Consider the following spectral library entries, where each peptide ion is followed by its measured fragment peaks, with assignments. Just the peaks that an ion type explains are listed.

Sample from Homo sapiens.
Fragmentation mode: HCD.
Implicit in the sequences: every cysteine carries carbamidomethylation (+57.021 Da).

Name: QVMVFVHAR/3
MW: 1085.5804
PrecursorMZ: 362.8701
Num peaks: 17
110.073 48 H immonium
120.082 100 F immonium
175.120 19 y1
192.112 16 y3 2+
200.141 10 a2
228.135 16 b2
241.645 10 y4 2+
246.157 18 y2
315.180 43 y5 2+
356.864 41 p-H2O 3+
364.715 18 y6 2+
383.216 73 y3
440.236 14 b4-H2O
482.286 68 y4
587.304 17 b5-H2O
629.353 66 y5
728.422 13 y6
Probability: 0.99

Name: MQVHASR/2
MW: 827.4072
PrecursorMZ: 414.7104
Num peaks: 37
110.072 12 H immonium
158.092 3 y1-NH3
175.119 17 y1
181.108 2 internal HA-CO
200.139 2 internal QV-CO
209.104 12 internal HA
209.139 3 internal VH-CO
228.134 2 internal QV
232.112 2 a2
235.627 26 y4 2+
237.135 14 internal VH
243.080 20 b2-NH3
245.124 2 y2-NH3
260.107 55 b2
262.151 11 y2
285.162 11 y5 2+
308.172 7 internal VHA
315.178 3 y3-H2O
316.160 3 y3-NH3
331.181 3 a3
333.188 41 y3
340.186 14 y6-H2O 2+
340.678 17 y6-NH3 2+
359.174 5 b3
395.204 2 internal VHAS
406.198 1 p-NH3 2+
452.238 4 y4-H2O
453.221 6 y4-NH3
468.242 2 a4
470.248 86 y4
496.235 2 b4
551.306 3 y5-H2O
552.291 5 y5-NH3
569.316 100 y5
679.363 3 y6-H2O
680.349 10 y6-NH3
697.374 22 y6
Probability: 0.99

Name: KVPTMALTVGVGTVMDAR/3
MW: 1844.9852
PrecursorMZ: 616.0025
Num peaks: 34
129.103 53 internal VG-CO
157.098 4 internal VG
173.130 9 internal TV-CO
175.120 10 y1
181.098 6 y3 2+
199.109 7 internal PT
201.125 4 internal TV
211.146 13 b2-NH3
228.172 6 b2
229.131 5 y2-NH3
240.136 5 internal TVG-H2O
246.158 100 y2
258.147 4 internal TVG
312.140 6 internal PTM-H2O
330.150 5 internal PTM
361.186 8 y3
401.187 13 internal PTMA
492.226 25 y4
514.274 11 internal PTMAL
557.316 5 b5
591.295 16 y5
628.353 11 b6
692.343 16 y6
731.356 22 y7-H2O
741.439 8 b7
749.366 56 y7
824.475 15 b8-H2O
830.426 5 y8-H2O
842.485 9 b8
848.435 7 y8
887.445 22 y9-H2O
905.457 21 y9
986.515 4 y10-H2O
998.578 10 b10
Probability: 0.90